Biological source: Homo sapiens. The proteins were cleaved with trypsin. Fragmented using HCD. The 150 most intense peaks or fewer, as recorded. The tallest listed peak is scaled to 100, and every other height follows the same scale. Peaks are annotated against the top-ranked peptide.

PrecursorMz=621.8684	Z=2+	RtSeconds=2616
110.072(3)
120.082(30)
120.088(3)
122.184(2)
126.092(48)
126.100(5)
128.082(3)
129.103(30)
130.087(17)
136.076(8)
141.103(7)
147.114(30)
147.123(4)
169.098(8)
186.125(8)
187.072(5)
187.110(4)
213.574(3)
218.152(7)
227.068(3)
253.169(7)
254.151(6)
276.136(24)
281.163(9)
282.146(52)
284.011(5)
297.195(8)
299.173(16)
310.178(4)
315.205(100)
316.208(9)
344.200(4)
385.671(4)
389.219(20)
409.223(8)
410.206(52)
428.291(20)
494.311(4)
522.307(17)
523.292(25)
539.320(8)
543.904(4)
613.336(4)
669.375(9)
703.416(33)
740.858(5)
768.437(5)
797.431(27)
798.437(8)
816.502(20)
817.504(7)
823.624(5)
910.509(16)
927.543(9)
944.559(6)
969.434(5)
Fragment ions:
| m/z | ion |
|---|---|
| 147.11 | y1 |
| 218.15 | y2 |
| 315.21 | y3 |
| 428.29 | y4 |
| 703.42 | y6 |
| 816.50 | y7 |
| 944.56 | y8 |
| 299.17 | b2 |
| 344.20 | b5²⁺ |
| 129.10 | y1-H2O |
| 130.09 | y1-NH3 |
| 297.20 | y3-H2O |
| 539.32 | y5-NH3 |
| 927.54 | y8-NH3 |
| 281.16 | b2-H2O |
| 282.15 | b2-NH3 |
| 409.22 | b3-H2O |
| 410.21 | b3-NH3 |
| 522.31 | b4-H2O |
| 523.29 | b4-NH3 |
| 669.38 | b5-H2O |
| 797.43 | b6-H2O |
| 910.51 | b7-H2O |
| 141.10 | internal-PA-CO |
| 169.10 | internal-PA |
| 276.14 | internal-FQ |
| 389.22 | internal-QLF |
| 120.08 | imm. F |
| 316.21 | y3 isotope |
| 798.44 | b6-H2O isotope |
| 817.50 | y7 isotope |
Best hit: [+42.0106]-QKQLFQLPAK (prob. 98%)
Elemental formula: C58H95N15O15 | Error: +7.3 ppm | Matched intensity: 80% | Backbone bonds with an ion: 8 of 9 | Protein: Mortality factor 4-like protein 2 (MORF4L2, Q15014) | Position in protein: 143-152 | Species: Homo sapiens | Order not fixed by the main ion series: Q1-K2